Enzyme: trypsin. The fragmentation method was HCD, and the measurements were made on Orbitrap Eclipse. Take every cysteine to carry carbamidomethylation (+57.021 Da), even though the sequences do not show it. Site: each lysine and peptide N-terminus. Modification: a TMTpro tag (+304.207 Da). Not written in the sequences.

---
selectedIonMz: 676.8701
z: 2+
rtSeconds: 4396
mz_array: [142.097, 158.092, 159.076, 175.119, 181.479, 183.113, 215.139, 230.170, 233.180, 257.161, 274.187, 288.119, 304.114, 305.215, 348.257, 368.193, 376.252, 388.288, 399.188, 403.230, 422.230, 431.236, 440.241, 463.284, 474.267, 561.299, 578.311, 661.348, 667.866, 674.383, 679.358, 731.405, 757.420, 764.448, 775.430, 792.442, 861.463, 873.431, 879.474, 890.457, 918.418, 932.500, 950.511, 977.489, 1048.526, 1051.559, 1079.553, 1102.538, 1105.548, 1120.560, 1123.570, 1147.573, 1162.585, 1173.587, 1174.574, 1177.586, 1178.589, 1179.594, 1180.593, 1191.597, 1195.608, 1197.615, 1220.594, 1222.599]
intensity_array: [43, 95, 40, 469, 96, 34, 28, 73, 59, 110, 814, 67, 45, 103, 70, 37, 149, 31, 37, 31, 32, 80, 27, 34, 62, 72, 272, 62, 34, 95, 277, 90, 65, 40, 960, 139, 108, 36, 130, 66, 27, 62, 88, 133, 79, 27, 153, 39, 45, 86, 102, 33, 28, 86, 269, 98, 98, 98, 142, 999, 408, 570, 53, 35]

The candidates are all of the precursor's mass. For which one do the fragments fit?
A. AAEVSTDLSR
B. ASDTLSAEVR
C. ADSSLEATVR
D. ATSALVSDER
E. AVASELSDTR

B, peptide ASDTLSAEVR.

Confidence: high
Fragment ions:
  158.092 y_1-NH3
  159.076 internal-SA
  175.119 y_1
  215.139 internal-TL
  257.161 y_2-NH3
  274.187 y_2
  288.119 internal-SAE
  304.114 internal-SDT
  305.215 whole tag
  348.257 a_1
  376.252 b_1
  403.230 y_3
  463.284 b_2
  474.267 y_4
  561.299 y_5
  578.311 b_3
  661.348 b_4-H2O
  667.866 precursor-H2O^2
  674.383 y_6
  679.358 b_4
  757.420 y_7-H2O
  764.448 a_5
  775.430 y_7
  792.442 b_5
  861.463 b_6-H2O
  873.431 y_8-NH3
  879.474 b_6
  890.457 y_8
  932.500 b_7-H2O
  950.511 b_7
  977.489 y_9
  1051.559 a_8
  1079.553 b_8